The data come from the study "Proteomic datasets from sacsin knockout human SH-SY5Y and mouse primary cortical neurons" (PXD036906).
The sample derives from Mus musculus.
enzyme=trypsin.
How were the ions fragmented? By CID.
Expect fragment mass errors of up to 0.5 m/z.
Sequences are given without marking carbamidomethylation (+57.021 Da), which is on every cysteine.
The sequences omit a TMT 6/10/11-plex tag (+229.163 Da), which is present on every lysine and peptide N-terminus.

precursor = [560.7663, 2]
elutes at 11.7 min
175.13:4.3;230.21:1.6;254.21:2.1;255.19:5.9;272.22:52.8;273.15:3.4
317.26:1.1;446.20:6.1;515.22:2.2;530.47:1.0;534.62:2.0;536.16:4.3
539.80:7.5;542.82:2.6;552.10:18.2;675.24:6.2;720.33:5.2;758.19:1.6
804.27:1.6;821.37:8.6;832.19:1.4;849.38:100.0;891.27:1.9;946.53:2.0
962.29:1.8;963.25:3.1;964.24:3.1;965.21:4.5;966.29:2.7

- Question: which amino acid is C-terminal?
  R (arginine).

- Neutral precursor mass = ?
  With 1.00728 as the proton mass, (m/z − 1.00728) × 2 = 1119.518 Da.

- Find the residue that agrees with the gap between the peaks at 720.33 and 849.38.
  The spacing of 129.05 matches glutamate (E), whose residue mass is 129.04.

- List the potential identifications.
  SENCEPR - 98%

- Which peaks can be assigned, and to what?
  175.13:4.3 [y1];230.21:1.6 [?];254.21:2.1 [y2-18];255.19:5.9 [y2-17];272.22:52.8 [y2];273.15:3.4 [?]
317.26:1.1 [b1];446.20:6.1 [b2];515.22:2.2 [?];530.47:1.0 [?];534.62:2.0 [?];536.16:4.3 [?]
539.80:7.5 [?];542.82:2.6 [?];552.10:18.2 [prec-18(2+)];675.24:6.2 [y5];720.33:5.2 [b4];758.19:1.6 [?]
804.27:1.6 [?];821.37:8.6 [a5];832.19:1.4 [?];849.38:100.0 [b5];891.27:1.9 [?];946.53:2.0 [?]
962.29:1.8 [?];963.25:3.1 [?];964.24:3.1 [?];965.21:4.5 [?];966.29:2.7 [?]

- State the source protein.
  Dyslexia-associated protein KIAA0319 homolog (Kiaa0319, Q5SZV5), residues 85 to 91; the same sequence is also encoded elsewhere (other genes: 1).

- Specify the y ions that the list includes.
  y1, y2 and y5.

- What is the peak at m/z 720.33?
  m/z 720.33 is labelled b4, which refers to the first 4 residues (SENC), charge 1+.